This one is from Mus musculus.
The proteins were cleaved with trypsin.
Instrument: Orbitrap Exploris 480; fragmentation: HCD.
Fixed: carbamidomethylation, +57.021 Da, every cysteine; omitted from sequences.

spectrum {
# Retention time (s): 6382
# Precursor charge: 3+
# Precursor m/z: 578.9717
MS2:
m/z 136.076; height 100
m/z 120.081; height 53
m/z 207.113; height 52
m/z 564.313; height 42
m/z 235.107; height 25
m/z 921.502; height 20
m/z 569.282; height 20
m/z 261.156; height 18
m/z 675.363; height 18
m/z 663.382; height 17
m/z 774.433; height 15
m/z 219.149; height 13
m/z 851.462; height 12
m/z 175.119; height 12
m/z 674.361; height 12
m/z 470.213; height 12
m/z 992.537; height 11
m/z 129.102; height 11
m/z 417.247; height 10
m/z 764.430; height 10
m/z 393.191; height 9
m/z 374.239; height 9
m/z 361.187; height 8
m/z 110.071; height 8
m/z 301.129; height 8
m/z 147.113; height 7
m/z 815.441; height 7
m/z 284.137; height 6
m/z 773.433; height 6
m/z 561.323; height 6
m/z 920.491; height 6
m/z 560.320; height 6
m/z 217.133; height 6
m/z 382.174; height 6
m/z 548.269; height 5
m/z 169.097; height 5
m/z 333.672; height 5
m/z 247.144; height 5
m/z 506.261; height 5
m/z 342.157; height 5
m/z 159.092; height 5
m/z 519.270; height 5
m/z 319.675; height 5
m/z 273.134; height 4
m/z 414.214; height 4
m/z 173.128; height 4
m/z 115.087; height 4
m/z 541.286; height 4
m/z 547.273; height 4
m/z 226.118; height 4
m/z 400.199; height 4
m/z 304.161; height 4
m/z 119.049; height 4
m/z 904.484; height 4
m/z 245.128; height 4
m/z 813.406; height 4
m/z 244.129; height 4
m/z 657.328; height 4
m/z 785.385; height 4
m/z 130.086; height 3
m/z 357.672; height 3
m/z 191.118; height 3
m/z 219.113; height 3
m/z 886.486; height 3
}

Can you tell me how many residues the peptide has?
It has 15 residues.

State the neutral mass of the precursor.
The value is 1733.893 Da, the product of (m/z − 1.00728) and 3.

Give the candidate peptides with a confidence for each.
#1 GFHQVPFASTVFIER (0.99)

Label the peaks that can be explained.
110.071 = imm(H); 120.081 = imm(F); 175.119 = y1; 304.161 = y2; 333.672 = b6++; 342.157 = b3; 417.247 = y3; 470.213 = b4; 541.286 = a5; 564.313 = y4; 569.282 = b5; 663.382 = y5; 764.430 = y6; 813.406 = b7; 851.462 = y7; 904.484 = y8-H2O
Probably co-isolated: YAFVNWINK (2+), giving 147.113 = y1; 235.107 = b2; 261.156 = y2; 374.239 = y3; 382.174 = b3; 560.320 = y4; 674.361 = y5; 773.433 = y6